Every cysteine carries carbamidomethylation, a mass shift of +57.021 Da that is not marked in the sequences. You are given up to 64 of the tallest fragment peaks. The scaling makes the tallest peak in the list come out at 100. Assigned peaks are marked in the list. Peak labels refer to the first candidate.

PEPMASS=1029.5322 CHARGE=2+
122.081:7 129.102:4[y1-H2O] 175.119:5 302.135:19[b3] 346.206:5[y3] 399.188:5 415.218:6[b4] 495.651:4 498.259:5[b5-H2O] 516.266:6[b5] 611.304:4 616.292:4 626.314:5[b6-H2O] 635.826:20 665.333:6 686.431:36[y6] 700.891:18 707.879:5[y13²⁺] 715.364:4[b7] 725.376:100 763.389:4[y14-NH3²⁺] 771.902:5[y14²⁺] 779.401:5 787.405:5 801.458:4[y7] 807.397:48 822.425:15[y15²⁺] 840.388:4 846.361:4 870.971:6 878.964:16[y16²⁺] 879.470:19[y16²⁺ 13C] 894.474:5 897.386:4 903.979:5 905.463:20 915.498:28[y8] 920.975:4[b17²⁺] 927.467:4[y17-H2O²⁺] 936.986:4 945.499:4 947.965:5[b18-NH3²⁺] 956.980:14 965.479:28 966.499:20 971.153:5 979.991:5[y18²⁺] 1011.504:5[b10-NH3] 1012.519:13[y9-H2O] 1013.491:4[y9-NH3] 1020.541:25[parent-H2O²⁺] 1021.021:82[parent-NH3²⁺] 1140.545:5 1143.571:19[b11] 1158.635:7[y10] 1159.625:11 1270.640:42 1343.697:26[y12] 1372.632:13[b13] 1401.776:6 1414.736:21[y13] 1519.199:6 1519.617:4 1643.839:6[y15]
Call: VSDLTQAANKN(deam)NDALRQAK (98%)
Modifications: deamidation on N11 | Monoisotopic mass: 2057.0501 Da | Precursor mass error: -0.1 ppm | Source protein: Desmin (DES, P17661) | Protein's organism: Homo sapiens | Precursor neutral mass: 2057.050 Da | Residues the ladder does not order: S2-D3, A8-N9, K10-N11, A14-R16, A18-K19

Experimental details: The sample was obtained from Homo sapiens. Proteins were cut into peptides with trypsin. Precursors were fragmented using HCD.